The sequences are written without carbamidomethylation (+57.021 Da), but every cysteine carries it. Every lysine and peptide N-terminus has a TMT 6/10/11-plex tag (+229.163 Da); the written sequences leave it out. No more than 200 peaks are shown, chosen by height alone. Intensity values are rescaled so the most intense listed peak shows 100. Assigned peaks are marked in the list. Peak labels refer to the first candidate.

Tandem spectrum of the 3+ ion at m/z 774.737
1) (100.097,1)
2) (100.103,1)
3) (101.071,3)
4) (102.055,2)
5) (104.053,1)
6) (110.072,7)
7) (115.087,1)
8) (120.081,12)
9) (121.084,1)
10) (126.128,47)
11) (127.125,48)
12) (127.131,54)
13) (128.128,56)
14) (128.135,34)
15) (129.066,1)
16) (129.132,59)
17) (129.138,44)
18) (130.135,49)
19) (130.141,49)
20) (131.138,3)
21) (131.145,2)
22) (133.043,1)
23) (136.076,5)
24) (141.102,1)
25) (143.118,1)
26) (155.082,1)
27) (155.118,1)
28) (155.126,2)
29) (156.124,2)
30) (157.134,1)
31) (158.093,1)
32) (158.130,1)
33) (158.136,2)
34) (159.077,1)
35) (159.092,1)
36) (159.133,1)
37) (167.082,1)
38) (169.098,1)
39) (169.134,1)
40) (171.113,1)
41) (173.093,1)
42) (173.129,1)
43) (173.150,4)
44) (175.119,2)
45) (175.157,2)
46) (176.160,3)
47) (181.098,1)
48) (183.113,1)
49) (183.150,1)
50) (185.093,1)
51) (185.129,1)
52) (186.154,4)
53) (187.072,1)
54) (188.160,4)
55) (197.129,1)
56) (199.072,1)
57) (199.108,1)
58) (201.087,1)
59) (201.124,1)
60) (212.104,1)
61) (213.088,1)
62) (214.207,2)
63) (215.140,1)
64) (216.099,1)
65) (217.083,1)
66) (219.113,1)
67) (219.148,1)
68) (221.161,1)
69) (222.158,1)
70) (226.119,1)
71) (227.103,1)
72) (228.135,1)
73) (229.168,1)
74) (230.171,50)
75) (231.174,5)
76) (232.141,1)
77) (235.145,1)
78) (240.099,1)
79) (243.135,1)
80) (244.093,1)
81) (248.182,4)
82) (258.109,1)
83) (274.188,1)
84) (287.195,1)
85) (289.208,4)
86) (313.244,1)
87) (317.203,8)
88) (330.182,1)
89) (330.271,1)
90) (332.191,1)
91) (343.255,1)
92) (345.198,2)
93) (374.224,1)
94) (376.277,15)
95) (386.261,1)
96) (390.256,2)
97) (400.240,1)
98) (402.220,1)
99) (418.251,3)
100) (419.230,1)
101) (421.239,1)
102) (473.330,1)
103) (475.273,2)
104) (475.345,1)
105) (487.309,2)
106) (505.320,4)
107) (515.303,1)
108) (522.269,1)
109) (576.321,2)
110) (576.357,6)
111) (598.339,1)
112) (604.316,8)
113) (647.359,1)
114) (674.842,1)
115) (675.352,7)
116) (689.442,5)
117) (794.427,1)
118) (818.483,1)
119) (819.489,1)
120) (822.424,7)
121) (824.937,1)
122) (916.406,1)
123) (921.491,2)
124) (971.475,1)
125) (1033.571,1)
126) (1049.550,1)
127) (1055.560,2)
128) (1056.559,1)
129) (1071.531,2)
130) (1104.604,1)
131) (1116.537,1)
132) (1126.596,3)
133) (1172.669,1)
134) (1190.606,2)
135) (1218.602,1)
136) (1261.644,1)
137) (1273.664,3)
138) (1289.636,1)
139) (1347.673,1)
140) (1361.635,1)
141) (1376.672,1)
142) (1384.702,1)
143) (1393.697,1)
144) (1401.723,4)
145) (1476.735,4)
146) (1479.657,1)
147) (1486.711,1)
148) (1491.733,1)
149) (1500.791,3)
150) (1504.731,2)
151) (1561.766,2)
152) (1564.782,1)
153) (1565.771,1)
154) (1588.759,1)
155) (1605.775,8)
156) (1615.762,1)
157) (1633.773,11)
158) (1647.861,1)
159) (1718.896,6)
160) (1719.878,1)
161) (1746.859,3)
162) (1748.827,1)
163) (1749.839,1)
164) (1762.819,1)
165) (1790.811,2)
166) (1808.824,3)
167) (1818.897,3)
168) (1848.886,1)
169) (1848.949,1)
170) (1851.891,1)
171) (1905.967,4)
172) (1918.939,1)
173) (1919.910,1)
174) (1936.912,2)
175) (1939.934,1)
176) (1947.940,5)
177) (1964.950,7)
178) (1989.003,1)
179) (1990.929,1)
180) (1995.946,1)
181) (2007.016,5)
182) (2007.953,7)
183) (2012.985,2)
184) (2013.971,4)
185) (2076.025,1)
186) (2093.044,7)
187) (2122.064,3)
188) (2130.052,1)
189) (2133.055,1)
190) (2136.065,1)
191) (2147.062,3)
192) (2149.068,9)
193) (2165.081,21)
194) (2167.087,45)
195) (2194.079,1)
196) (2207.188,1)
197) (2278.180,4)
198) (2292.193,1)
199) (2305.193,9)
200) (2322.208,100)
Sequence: no reliable match

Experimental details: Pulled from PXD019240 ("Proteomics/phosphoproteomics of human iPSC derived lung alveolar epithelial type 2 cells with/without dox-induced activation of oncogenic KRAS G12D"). Biological source: Homo sapiens. Conditions of this sample: strain: iPSC line with NKX2-1 GFP and SFTPC tdTomato reporters; material: iPSC-derived alveolar epithelial type 2 cells; genotype: doxycycline-inducible KRAS G12D in AAVS1; extract: whole proteome; tmt mix: doxycycline vs vehicle. Protein digestion was performed with trypsin. Source instrument: Q Exactive HF-X. The software merged each recognised isotope cluster into one peak at charge 1.